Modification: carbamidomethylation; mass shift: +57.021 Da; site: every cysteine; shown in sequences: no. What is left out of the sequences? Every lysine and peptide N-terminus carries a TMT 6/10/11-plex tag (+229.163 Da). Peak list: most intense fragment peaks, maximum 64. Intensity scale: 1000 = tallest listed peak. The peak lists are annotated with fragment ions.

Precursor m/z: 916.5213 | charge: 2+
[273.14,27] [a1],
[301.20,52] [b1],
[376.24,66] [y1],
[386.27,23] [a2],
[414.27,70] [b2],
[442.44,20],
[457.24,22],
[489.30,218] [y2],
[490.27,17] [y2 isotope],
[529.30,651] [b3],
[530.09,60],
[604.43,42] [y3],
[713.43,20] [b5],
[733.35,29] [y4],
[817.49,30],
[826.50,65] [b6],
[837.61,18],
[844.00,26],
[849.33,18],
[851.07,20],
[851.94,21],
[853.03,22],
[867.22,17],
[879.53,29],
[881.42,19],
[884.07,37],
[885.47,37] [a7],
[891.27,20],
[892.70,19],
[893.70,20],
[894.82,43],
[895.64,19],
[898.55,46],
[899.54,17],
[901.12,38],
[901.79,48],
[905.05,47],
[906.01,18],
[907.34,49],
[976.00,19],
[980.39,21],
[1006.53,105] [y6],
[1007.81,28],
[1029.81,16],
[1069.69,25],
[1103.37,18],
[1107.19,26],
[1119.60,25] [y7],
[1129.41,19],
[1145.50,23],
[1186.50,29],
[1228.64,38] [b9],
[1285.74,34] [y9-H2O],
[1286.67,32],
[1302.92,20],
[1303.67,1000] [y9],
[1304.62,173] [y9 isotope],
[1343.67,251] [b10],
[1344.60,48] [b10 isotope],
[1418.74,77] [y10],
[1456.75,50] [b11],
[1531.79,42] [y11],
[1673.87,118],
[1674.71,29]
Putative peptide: AIDPSISWEDIK
Confidence: high
Mods: only the fixed ones
Chemical formula: C78[13C]8H136N16[15N]2O25
Bonds covered: 9 of 11
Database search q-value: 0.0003

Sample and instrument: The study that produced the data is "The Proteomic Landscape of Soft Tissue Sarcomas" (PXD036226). This sample is of Homo sapiens origin. Sample conditions: material: formalin-fixed paraffin-embedded tumour tissue; clinical group: soft tissue sarcoma; mixed: 10 sarcoma patient samples plus pooled reference; fraction: high-pH fraction 04. Peptides were generated by digestion with trypsin. Tandem mass spectra were obtained on Orbitrap Fusion Lumos by means of CID fragmentation. Fragment tolerance: 0.5 m/z.